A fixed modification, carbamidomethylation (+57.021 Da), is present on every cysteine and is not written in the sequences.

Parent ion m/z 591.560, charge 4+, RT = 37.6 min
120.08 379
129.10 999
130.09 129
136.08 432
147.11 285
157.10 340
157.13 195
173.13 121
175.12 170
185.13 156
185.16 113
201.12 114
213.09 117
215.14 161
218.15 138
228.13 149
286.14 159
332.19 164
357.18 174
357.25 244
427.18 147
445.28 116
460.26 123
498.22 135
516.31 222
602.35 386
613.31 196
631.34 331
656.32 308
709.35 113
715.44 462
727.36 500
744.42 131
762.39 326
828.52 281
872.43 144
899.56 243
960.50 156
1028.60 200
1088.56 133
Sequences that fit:
#1 KTPDVDAINALHQSELDALNAK 0.99
Molecular formula: C101H167N29O36 | Explained intensity: 51% | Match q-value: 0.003 | Cleavage: one end was not made by the enzyme | Residues whose order the peaks leave open: K1-D6, N9-L11, S14-E15
Peaks accounted for:
m/z 129.10: y1-18
m/z 130.09: y1-17
m/z 147.11: y1
m/z 201.12: y2-17
m/z 218.15: y2
m/z 286.14: int(VDA)
m/z 332.19: y3
m/z 427.18: int(PDVD)
m/z 445.28: y4
m/z 498.22: int(PDVDA)
m/z 516.31: y5
m/z 613.31: y11^2
m/z 631.34: y6
m/z 656.32: b6
m/z 709.35: b7-18
m/z 727.36: b7
m/z 744.42: y7
m/z 762.39: y14^2
m/z 960.50: y9
m/z 1088.56: y10

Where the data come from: The digesting enzyme was trypsin. Acquired on Q Exactive HF with HCD.